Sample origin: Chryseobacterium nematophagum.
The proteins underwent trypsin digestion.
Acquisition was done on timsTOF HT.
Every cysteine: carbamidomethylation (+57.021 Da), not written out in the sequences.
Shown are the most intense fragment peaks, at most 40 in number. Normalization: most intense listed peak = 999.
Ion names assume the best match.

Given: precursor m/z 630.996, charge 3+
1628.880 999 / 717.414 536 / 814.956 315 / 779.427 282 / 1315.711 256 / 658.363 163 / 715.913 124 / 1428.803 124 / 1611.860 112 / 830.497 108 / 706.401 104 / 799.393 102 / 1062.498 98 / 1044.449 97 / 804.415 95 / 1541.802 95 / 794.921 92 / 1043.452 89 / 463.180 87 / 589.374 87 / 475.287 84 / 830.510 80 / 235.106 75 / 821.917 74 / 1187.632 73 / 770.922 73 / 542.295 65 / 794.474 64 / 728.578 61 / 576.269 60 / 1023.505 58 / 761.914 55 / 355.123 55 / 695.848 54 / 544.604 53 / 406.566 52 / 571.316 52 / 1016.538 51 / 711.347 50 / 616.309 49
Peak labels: 475.287 [y4], 717.414 [y6], 830.497 [y7], 1187.632 [y11], 1315.711 [y12], 658.363 [y12++], 1428.803 [y13], 779.427 [y14++], 1628.880 [y15], 463.180 [b4], 576.269 [b5], 1611.860 [y15-NH3], 235.106 [a2]
Shortlist: {"DFAEIKGNGEIEINITK": "confident"}
Formula: C83H135N21O29
Share of listed intensity explained: 57%
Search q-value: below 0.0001
Measured neutral mass: 1889.966 Da
Order not shown by the fragments: D1-F2, G7-E10, E12-I13, N14-K17